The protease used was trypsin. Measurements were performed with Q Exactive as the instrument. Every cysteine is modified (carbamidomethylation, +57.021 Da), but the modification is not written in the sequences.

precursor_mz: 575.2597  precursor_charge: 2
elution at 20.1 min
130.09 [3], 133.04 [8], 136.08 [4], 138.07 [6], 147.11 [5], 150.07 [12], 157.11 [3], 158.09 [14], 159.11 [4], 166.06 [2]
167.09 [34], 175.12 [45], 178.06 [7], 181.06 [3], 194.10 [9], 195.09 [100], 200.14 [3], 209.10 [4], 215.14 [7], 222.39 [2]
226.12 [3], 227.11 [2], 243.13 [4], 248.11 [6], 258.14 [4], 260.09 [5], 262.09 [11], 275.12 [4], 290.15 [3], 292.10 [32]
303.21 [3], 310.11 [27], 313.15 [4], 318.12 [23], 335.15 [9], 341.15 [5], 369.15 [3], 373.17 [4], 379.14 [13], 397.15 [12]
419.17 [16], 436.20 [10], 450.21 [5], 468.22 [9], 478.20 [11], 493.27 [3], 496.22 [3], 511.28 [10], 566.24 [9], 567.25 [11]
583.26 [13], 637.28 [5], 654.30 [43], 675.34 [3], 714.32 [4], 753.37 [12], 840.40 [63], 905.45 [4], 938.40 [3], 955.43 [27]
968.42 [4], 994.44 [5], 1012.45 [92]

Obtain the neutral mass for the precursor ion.
1148.505 Da, found by subtracting 1.00728 from the m/z and multiplying the difference by 2.

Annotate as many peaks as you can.
175.12 y1, 335.15 y2, 436.20 y3, 583.26 y4, 654.30 y5, 753.37 y6, 840.40 y7, 955.43 y8, 1012.45 y9, 195.09 b2, 310.11 b3, 397.15 b4, 496.22 b5, 567.25 b6, 714.32 b7, 157.11 y1-H2O, 158.09 y1-NH3, 318.12 y2-NH3, 419.17 y3-NH3, 566.24 y4-NH3, 637.28 y5-NH3, 938.40 y8-NH3, 994.44 y9-H2O, 292.10 b3-H2O, 379.14 b4-H2O, 478.20 b5-H2O, 167.09 a2, 369.15 a4, 468.22 a5, 258.14 internal-SVA, 260.09 internal-GDS, 262.09 internal-TC, 373.17 internal-DSVA, 133.04 Imm-C(cam)

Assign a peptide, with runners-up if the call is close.
HGDSVAFTCR - almost certain, 99%

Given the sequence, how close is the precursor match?
Theory gives m/z 575.2589; the error is then +1.4 ppm.